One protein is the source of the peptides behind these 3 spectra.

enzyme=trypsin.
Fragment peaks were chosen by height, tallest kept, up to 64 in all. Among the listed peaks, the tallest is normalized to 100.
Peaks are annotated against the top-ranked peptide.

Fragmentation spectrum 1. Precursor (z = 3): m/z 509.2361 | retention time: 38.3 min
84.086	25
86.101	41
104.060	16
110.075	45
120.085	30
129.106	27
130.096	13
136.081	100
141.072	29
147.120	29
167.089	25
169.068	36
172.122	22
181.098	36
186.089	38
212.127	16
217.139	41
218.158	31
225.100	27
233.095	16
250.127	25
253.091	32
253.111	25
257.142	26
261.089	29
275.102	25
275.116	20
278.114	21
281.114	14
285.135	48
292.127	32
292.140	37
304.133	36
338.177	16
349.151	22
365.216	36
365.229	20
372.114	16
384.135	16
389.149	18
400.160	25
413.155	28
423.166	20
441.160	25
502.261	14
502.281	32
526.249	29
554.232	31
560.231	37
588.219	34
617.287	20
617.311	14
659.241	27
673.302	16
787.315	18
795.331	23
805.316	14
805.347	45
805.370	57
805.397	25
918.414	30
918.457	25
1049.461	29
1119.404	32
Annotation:
ion	m/z
y2+ +AK	218.16
y3+ +F	365.22
y4+ +H	502.28
y5+ +D	617.31
y7+ +GM	805.37
y8+ +I	918.46
b2+ +AN	186.09
b3+ +Y	349.15
y1-H2O+	129.11
Candidate sequences:
  ANYQMIGMDHFAK: 0.99

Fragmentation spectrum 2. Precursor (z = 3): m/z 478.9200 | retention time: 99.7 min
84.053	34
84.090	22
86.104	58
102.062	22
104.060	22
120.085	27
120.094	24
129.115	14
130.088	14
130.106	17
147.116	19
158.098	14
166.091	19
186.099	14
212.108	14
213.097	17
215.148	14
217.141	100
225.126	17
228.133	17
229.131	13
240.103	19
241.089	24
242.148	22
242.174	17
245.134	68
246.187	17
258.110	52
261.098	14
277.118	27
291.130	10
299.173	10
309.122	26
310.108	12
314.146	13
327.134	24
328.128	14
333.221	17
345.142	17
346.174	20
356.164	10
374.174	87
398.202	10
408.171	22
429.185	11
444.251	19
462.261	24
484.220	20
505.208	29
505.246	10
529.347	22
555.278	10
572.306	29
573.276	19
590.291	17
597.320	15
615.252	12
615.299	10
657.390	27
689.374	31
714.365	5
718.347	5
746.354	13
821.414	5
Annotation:
ion	m/z
y1+ +K	147.12
y2+ +V	246.19
y3+ +S	333.22
y4+ +E	462.26
y6+ +VQ	689.37
y10++	597.32
b2+ +IQ	242.15
b5+ +PFE	615.30
b6+ +M	746.35
y1-NH3+	130.09
y4-H2O+	444.25
y5-H2O+	572.31
y5-NH3+	573.28
b2-NH3+	225.13
Candidate sequences:
  IQPFEMVQESVK: 0.99

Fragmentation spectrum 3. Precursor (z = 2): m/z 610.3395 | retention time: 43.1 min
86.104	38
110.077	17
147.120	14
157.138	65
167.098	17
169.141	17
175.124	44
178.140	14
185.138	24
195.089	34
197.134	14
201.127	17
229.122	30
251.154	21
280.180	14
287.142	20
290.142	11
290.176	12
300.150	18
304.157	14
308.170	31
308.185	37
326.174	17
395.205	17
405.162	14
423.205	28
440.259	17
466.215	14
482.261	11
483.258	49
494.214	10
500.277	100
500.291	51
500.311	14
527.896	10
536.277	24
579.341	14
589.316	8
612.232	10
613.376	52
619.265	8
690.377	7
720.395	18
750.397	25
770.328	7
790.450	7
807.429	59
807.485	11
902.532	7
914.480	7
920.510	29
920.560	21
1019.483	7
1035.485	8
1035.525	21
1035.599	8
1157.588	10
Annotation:
ion	m/z
y2+ +ER	304.16
y4+ +PV	500.28
y5+ +L	613.38
y6+ +H	750.40
y7+ +G	807.43
y8+ +L	920.51
y9+ +D	1035.53
b3+ +ALD	300.15
b7+	720.40
y2-NH3+	287.14
y4-H2O+	482.26
y4-NH3+	483.26
y7-H2O++	395.21
y8-H2O+	902.53
b6-H2O+	589.32
a2+	157.14
internal LGH	308.17
Candidate sequences:
  ALDLGHLPVER: 0.99

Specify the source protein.
Oxygen-independent coproporphyrinogen III oxidase (hemN, O25376, Helicobacter pylori).

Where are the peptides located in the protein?
IQPFEMVQESVK (187-198), ANYQMIGMDHFAK (282-294), ALDLGHLPVER (351-361).

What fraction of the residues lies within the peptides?
A total of 36 of 457 residues (8%).